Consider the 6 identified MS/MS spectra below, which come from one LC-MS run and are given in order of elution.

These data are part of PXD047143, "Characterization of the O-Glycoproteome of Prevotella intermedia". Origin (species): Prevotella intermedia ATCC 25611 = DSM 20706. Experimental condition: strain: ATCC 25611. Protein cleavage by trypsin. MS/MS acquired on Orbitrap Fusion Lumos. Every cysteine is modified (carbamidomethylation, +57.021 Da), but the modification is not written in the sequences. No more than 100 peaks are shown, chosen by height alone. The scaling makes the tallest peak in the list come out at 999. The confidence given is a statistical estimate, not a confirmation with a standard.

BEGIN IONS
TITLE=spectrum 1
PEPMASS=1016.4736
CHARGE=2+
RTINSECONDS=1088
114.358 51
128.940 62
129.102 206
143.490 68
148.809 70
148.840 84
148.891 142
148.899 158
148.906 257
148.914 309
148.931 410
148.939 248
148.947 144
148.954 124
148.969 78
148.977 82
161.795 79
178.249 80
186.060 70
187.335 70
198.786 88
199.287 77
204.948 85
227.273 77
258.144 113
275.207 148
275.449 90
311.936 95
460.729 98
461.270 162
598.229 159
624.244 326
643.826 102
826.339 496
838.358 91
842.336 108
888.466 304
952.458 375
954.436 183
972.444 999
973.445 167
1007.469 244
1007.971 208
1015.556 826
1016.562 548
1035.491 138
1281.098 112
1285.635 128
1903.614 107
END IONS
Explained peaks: 275.207 = y2, 461.270 = y4, 1035.491 = y9, 1285.635 = y11, 258.144 = b2, 129.102 = y1-18, 1007.469 = p-18^2, 1007.971 = p-18^2+i
Best hit: EKEGSTDHLSETQEADKK
ID confidence: 0.90
Error: -3.3 ppm
From protein: Membrane protein insertase YidC (yidC, A0A2D3L8E2)
Location: 237-254
Residues the ladder does not order: E1-K2, E3-D7, H8-L9, S10-E14, A15-D16

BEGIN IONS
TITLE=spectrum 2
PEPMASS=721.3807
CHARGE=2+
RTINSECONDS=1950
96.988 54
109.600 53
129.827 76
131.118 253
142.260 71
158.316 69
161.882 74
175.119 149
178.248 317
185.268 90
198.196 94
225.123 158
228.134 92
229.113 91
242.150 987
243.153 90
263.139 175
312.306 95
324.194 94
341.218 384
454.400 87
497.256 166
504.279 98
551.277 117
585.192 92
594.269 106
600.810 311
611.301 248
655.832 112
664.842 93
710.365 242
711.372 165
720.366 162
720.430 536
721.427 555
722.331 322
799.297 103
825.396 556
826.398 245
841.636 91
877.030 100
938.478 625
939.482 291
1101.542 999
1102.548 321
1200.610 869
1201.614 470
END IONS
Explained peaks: 175.119 = y1, 497.256 = y4, 611.301 = y5, 710.365 = y6, 825.396 = y7, 938.478 = y8, 1101.542 = y9, 551.277 = y9^2, 1200.610 = y10, 600.810 = y10^2, 664.842 = y11^2, 242.150 = b2, 341.218 = b3, 504.279 = b4, 594.269 = y5-17, 655.832 = y11-18^2, 225.123 = b2-17, 324.194 = b3-17, 228.134 = internal-QV, 263.139 = internal-VY, 243.153 = b2+i, 711.372 = y6+i, 826.398 = y7+i, 939.482 = y8+i, 1102.548 = y9+i, 1201.614 = y10+i
Best hit: LQVYLDVNGQHR
ID confidence: 0.99
Error: -0.4 ppm
Residues the ladder does not order: G9-H11

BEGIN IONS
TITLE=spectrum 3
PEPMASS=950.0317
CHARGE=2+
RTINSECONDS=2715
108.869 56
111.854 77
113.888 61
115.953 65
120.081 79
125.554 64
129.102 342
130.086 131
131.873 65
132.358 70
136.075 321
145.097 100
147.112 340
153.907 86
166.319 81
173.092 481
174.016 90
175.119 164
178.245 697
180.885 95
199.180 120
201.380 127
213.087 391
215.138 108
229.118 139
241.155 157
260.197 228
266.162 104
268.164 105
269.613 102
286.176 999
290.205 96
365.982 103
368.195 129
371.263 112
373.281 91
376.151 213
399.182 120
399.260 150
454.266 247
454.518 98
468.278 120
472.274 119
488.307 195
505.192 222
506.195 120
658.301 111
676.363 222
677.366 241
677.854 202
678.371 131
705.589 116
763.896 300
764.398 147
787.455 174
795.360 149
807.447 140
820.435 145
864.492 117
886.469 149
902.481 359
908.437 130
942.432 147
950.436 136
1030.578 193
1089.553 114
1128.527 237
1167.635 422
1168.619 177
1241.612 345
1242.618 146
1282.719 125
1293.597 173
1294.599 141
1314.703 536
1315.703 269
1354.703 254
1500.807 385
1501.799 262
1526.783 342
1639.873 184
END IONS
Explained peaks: 147.112 = y1, 260.197 = y2, 373.281 = y3, 488.307 = y4, 787.455 = y7, 902.481 = y8, 1030.578 = y9, 1167.635 = y10, 1314.703 = y11, 1500.807 = y13, 807.447 = y14^2, 173.092 = b2, 286.176 = b3, 399.260 = b4, 1282.719 = b12, 1526.783 = b14, 763.896 = b14^2, 1639.873 = b15, 820.435 = b15^2, 129.102 = y1-18, 130.086 = y1-17, 268.164 = b3-18, 468.278 = b5-18, 145.097 = a2, 371.263 = a4, 229.118 = internal-DI, 266.162 = internal-HK, 120.081 = imm(F), 764.398 = b14^2+i, 1315.703 = y11+i, 1501.799 = y13+i
Best hit: TALISVFHKDGLEDILK
ID confidence: 0.99
Error: -1.3 ppm
Residues the ladder does not order: T1-A2, S5-V6, G11-L12

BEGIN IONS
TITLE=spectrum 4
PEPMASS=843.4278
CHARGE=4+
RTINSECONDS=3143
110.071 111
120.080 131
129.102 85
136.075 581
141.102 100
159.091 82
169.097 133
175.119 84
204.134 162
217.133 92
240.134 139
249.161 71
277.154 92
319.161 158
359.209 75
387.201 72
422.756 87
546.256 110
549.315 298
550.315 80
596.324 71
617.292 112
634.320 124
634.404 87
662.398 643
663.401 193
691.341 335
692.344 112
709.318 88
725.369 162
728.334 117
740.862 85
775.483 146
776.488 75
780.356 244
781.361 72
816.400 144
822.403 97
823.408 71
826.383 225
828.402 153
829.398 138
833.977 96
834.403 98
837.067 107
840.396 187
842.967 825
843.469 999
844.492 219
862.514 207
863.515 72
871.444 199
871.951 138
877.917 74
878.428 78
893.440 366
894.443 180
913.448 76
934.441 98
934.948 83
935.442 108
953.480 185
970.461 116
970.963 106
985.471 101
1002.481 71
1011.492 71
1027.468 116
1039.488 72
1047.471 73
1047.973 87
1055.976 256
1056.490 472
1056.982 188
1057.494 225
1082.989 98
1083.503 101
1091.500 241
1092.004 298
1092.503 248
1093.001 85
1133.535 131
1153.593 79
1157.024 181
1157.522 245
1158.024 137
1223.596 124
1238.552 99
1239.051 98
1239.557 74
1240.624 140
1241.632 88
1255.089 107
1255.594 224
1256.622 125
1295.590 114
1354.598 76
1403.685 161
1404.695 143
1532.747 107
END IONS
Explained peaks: 175.119 = y1, 596.324 = y5, 725.369 = y6, 840.396 = y7, 953.480 = y8, 1153.593 = y10, 1240.624 = y11, 1403.685 = y12, 871.444 = y15^2, 1002.481 = y17^2, 1255.089 = y22^2, 837.067 = y22^3, 549.315 = b6, 662.398 = b7, 775.483 = b8, 862.514 = b9, 1223.596 = y11-17, 422.756 = b9-18^2, 634.404 = a7, 110.071 = imm(H), 120.080 = imm(F), 136.075 = imm(Y), 550.315 = b6+i, 663.401 = b7+i, 776.488 = b8+i, 863.515 = b9+i, 871.951 = y15^2+i, 1241.632 = y11+i, 1255.594 = y22^2+i, 1404.695 = y12+i
Best hit: HVALGALISPFGGFDM(ox)PIQYSSIIDEHNAVR
ID confidence: 0.99
Error: +0.1 ppm
From protein: Aminomethyltransferase (gcvT, A0A246ET92)
Location: 12-42
Residues the ladder does not order: H1-A6, P10-F14, D15-M16, P17-Q19, S22-I23, H27-V30
Likely co-fragmented peptide: APAFTEYLYMAGDANSWSHSDILHGPAFDGK (4+, m/z 842.89): 169.097 = b2, 204.134 = y2, 240.134 = b3, 319.161 = y3, 387.201 = b4, 617.292 = b6, 634.320 = y6, 691.341 = y7, 780.356 = b7, 828.402 = y8, 893.440 = b8, 1256.622 = y12

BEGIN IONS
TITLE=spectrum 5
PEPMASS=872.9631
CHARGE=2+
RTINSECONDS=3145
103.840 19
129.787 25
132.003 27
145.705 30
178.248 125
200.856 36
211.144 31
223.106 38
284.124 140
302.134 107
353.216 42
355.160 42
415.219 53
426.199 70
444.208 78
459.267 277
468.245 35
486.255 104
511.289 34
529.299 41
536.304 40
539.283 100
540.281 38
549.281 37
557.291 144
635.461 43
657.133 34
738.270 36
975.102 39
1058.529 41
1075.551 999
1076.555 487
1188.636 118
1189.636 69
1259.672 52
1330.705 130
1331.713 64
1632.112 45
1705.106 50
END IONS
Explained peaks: 459.267 = y4, 1075.551 = y10, 1188.636 = y11, 1259.672 = y12, 1330.705 = y13, 302.134 = b3, 415.219 = b4, 486.255 = b5, 557.291 = b6, 1058.529 = y10-17, 284.124 = b3-18, 468.245 = b5-18, 539.283 = b6-18, 529.299 = a6, 211.144 = internal-IP, 353.216 = internal-AAIP, 540.281 = b6-18+i, 1076.555 = y10+i, 1189.636 = y11+i, 1331.713 = y13+i
Best hit: DSVIAAIPIGYADGLNR
ID confidence: 0.90
Error: -2.2 ppm
Residues the ladder does not order: D1-V3, P8-D13, G14-R17

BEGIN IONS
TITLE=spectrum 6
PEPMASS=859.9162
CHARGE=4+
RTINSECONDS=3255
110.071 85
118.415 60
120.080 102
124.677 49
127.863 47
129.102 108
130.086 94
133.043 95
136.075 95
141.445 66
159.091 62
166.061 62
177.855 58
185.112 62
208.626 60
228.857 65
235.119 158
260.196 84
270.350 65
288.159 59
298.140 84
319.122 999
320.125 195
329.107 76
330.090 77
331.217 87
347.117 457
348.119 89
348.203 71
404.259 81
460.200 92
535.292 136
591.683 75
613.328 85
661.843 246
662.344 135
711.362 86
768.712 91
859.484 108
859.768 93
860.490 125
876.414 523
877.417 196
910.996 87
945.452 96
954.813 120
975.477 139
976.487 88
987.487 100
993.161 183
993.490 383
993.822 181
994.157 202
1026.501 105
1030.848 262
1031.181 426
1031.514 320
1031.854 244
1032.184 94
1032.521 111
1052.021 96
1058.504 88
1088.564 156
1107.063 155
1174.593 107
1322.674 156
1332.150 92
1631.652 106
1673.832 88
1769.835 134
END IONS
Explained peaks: 260.196 = y2, 535.292 = y5, 876.414 = y8, 975.477 = y9, 1088.564 = y10, 1322.674 = y12, 661.843 = y12^2, 1174.593 = y20^2, 954.813 = y24^3, 993.161 = y25^3, 1030.848 = y26^3, 347.117 = b2, 460.200 = b3, 129.102 = y1-18, 130.086 = y1-17, 329.107 = b2-18, 133.043 = a1, 319.122 = a2, 235.119 = internal-PH, 348.203 = internal-PHI, 110.071 = imm(H), 120.080 = imm(F), 159.091 = imm(W), 320.125 = a2+i, 348.119 = b2+i, 662.344 = y12^2+i, 877.417 = y8+i, 976.487 = y9+i, 993.490 = y25^3+i, 993.822 = y25^3+2i, 994.157 = y25^3+3i, 1031.181 = y26^3+i, 1031.514 = y26^3+2i, 1031.854 = y26^3+3i
Best hit: CWIDTVQWHFEDLIRDPHIVPEDGMSLK
ID confidence: 0.90
Error: -0.7 ppm
Residues the ladder does not order: C1-W2, T5-W8, H9-D16, P17-H18, P21-D23, G24-S26, L27-K28